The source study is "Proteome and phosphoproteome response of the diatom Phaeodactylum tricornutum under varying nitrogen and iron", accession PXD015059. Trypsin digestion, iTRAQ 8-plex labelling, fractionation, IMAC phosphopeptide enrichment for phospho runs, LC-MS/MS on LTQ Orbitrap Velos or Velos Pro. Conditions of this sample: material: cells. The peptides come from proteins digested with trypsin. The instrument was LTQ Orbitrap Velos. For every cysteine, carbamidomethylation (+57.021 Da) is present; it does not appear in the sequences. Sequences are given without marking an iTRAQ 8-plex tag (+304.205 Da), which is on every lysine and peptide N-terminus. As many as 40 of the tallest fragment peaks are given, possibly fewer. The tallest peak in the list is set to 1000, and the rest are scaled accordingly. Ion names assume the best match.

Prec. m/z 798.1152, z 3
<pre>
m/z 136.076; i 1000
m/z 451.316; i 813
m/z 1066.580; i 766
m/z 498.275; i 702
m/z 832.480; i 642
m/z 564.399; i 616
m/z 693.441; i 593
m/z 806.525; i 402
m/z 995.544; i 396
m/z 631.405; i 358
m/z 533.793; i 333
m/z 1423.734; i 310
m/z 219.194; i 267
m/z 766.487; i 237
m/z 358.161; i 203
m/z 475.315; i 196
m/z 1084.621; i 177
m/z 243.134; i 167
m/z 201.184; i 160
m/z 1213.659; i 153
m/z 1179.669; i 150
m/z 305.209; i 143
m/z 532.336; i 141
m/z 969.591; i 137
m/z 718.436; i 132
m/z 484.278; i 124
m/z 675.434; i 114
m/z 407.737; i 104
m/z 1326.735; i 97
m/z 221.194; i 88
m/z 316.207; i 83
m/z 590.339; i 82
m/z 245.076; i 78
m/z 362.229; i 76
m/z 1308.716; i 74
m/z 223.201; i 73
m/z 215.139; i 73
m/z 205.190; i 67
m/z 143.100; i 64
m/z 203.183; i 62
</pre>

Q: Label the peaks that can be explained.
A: Imm-Y at 136.076; internal-LE-28 at 215.139; internal-LE at 243.134; internal-ED at 245.076; intact tag at 305.209; internal-LED at 358.161; b1 at 362.229; y1 at 451.316; b2 at 475.315; b3 at 532.336; y2 at 564.399; b4 at 631.405; y3-18 at 675.434; y3 at 693.441; b5 at 718.436; y4 at 806.525; b6 at 832.480; y5 at 969.591; b7 at 995.544; b8 at 1066.580; y6 at 1084.621; b9 at 1179.669; y7 at 1213.659; b10 at 1308.716; y8 at 1326.735; b11 at 1423.734

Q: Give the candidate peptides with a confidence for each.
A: GIGVSNYALEDYLELK
Est. probability: 0.99

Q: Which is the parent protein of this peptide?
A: NADP-dependent oxidoreductase domain-containing protein (PHATRDRAFT_bd598, B7S4G6), residues 151 to 166.

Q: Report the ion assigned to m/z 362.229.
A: That peak, m/z 362.229, is b1: the first residue (G), charge 1+.